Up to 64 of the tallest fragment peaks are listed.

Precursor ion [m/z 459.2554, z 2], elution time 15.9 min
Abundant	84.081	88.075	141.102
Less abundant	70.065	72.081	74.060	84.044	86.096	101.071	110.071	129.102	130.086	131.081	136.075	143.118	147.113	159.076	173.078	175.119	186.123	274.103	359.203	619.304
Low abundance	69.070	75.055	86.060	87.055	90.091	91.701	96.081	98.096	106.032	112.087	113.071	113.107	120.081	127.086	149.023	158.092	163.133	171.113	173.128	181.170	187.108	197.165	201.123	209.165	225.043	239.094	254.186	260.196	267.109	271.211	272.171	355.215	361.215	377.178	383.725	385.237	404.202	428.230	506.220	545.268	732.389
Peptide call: (+57.02)-KILESDR - 75%; K(+57.02)ILESDR - 10%
Measured neutral mass: 916.496 Da
Matched peaks, assuming the first: 84.081 imm. K-NH3; 186.123 b1; 175.119 y1; 86.096 imm. L/I; 619.304 y5; 84.044 imm. E-H2O; 158.092 y1-NH3; 377.178 y3; 271.211 a2; 732.389 y6; 506.220 y4; 112.087 imm. R-NH3

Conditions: The digest was prepared with trypsin. Fragmentation = HCD.